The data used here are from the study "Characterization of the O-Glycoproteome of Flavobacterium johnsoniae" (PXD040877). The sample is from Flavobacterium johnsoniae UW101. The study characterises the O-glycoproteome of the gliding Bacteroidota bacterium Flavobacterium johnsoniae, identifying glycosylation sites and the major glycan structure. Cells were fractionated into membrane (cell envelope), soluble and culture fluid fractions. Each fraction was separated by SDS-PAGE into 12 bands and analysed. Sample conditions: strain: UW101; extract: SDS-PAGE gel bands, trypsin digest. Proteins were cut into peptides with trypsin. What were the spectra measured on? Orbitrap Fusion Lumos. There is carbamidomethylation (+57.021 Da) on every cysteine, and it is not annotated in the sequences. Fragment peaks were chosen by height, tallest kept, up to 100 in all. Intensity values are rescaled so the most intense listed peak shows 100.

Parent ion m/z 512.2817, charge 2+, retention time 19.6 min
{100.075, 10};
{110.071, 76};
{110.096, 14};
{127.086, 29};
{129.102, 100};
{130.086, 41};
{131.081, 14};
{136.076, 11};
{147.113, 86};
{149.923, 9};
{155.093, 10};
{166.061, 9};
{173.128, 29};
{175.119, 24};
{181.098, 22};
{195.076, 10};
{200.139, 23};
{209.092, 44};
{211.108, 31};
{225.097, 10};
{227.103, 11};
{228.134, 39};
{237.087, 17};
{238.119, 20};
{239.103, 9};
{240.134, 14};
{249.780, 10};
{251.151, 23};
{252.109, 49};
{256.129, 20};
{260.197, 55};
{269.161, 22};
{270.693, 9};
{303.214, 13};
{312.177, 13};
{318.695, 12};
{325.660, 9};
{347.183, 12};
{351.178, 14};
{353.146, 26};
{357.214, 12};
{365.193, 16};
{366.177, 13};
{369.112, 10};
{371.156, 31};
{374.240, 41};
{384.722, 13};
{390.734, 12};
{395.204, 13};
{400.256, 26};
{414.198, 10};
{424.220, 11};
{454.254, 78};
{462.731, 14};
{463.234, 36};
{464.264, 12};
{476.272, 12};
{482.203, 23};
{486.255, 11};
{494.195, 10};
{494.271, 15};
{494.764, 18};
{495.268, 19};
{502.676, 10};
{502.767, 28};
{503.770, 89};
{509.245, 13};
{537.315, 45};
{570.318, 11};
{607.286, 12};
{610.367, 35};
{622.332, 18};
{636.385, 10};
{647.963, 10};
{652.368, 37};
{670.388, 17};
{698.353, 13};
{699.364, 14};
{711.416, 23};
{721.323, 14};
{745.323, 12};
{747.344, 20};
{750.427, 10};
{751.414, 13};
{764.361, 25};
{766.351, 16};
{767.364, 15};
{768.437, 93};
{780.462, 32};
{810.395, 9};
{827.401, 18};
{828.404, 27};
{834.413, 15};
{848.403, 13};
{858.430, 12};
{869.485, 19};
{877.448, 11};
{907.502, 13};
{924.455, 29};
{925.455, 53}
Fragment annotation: 147.113 y1 | 260.197 y2 | 374.240 y3 | 610.367 y5 | 711.416 y6 | 768.437 y7 | 384.722 y7^2 | 869.485 y8 | 256.129 b2 | 414.198 b4 | 877.448 b8 | 129.102 y1-H2O | 130.086 y1-NH3 | 357.214 y3-NH3 | 494.271 y4-NH3 | 750.427 y7-H2O | 751.414 y7-NH3 | 238.119 b2-H2O | 239.103 b2-NH3 | 747.344 b7-NH3 | 127.086 a1 | 228.134 a2 | 503.770 precursor-NH3^2 | 351.178 int VHN | 365.193 int HNL | 395.204 int GTVH | 464.264 int VHNL | 110.071 imm H
Proposed peptide: [+26.0157]-QTGTVHNLK, 85%; alternatively another sequence or form, 15%
Calculated mass: 1022.5509 Da | Precursor mass error: -2.0 ppm | Intensity explained: 40% | Bond coverage: 7 of 8 | Organism: Flavobacterium johnsoniae | Precursor neutral mass: 1022.549 Da